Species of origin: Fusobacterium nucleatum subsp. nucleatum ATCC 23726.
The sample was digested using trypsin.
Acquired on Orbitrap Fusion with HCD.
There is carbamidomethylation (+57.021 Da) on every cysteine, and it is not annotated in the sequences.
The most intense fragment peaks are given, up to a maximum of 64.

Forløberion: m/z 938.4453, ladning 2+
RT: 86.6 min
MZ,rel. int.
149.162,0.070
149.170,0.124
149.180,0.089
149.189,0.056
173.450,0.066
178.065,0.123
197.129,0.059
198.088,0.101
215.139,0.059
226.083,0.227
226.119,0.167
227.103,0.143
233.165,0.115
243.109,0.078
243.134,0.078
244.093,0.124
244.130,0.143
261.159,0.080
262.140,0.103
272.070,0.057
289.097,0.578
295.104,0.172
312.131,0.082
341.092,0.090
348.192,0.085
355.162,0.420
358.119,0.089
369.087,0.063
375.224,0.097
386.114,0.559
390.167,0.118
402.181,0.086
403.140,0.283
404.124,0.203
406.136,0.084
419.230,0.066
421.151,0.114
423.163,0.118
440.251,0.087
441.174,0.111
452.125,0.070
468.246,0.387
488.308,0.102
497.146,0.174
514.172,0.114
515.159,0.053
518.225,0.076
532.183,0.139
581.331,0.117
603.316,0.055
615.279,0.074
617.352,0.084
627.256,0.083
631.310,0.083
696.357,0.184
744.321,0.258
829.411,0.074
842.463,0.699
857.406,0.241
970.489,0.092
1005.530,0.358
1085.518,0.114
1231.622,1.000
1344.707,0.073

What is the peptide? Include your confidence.
1) ENCQIPEYPQEILDK (confidence 0.99)

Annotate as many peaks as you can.
mz,ion
262.140,y2
375.224,y3
488.308,y4
617.352,y5
842.463,y7
1005.530,y8
1231.622,y10
1344.707,y11
244.093,b2
404.124,b3
532.183,b4
244.130,y2-H2O
226.083,b2-H2O
386.114,b3-H2O
514.172,b4-H2O
515.159,b4-NH3
627.256,b5-H2O
215.139,internal EI-CO
226.119,internal PQ
227.103,internal PE
243.134,internal EI
289.097,internal CQ
355.162,internal PQE
390.167,internal PEY
402.181,internal CQI
403.140,internal NCQ
468.246,internal QIPE
518.225,internal EYPQ
581.331,internal PQEIL
615.279,internal PEYPQ
696.357,internal PQEILD
744.321,internal PEYPQE

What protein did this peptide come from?
Galactose-1-phosphate uridylyltransferase (galT, Q8RHC9), residues 46 to 60.

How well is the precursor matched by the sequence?
m/z calculated: 938.4433. Resulting error: +2.1 ppm.

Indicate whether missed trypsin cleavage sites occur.
None present.

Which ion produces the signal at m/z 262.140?
It is y2 at m/z 262.140: the last 2 residues (DK), charge 1+.